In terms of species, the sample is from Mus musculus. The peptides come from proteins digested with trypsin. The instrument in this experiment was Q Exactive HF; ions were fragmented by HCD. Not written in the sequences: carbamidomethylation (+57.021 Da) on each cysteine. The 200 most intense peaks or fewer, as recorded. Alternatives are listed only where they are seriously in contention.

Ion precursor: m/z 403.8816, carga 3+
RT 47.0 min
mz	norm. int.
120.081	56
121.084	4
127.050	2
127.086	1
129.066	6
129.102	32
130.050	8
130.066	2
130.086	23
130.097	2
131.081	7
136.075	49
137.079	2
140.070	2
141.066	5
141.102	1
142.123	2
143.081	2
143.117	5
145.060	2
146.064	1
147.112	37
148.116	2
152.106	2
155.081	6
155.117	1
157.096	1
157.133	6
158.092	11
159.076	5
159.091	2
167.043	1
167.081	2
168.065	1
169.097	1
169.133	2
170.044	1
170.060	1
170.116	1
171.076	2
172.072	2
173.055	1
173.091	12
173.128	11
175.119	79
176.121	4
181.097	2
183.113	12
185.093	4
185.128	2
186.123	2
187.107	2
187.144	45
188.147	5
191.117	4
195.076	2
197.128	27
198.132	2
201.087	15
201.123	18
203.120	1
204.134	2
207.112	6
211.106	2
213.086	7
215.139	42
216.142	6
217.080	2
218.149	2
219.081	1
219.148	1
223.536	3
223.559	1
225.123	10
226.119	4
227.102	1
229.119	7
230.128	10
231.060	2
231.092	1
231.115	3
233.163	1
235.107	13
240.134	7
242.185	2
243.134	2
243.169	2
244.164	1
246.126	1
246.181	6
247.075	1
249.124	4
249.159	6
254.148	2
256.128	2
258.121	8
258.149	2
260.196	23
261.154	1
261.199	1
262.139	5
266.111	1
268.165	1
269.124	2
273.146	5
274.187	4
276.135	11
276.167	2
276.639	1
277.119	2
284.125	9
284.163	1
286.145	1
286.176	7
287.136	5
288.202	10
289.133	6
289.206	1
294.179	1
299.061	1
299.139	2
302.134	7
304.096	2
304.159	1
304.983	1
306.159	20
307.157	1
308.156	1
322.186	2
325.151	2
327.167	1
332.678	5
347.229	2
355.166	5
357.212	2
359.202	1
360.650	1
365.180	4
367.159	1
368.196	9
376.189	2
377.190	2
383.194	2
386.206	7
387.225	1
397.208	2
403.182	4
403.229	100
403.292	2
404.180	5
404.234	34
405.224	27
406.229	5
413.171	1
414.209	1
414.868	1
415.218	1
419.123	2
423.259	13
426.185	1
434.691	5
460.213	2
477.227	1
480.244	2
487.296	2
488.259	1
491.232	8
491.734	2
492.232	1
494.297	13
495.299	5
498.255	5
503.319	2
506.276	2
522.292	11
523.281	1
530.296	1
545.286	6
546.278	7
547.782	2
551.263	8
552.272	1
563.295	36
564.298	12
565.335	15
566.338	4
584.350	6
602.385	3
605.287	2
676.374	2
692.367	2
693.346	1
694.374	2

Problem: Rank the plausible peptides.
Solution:
1) TIAETEAAYLK: firm

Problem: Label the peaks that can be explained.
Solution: 147.112 is y1 | 260.196 is y2 | 423.259 is y3 | 494.297 is y4 | 565.335 is y5 | 694.374 is y6 | 498.255 is y9^2 | 215.139 is b2 | 286.176 is b3 | 415.218 is b4 | 129.102 is y1-H2O | 130.086 is y1-NH3 | 242.185 is y2-H2O | 243.169 is y2-NH3 | 546.278 is y10-NH3^2 | 197.128 is b2-H2O | 268.165 is b3-H2O | 397.208 is b4-H2O | 187.144 is a2 | 387.225 is a4 | 284.125 is internal-AET-H2O | 302.134 is internal-AET | 136.075 is Imm-Y | 137.079 is Imm-Y isotope | 148.116 is y1 isotope | 188.147 is a2 isotope | 198.132 is b2-H2O isotope | 216.142 is b2 isotope | 261.199 is y2 isotope | 495.299 is y4 isotope | 566.338 is y5 isotope

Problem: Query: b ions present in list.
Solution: b2, b3 and b4.

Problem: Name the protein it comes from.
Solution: Microtubule nucleation factor SSNA1 (Ssna1, Q9JJ94), residues 74 to 84.

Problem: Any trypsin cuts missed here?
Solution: Zero.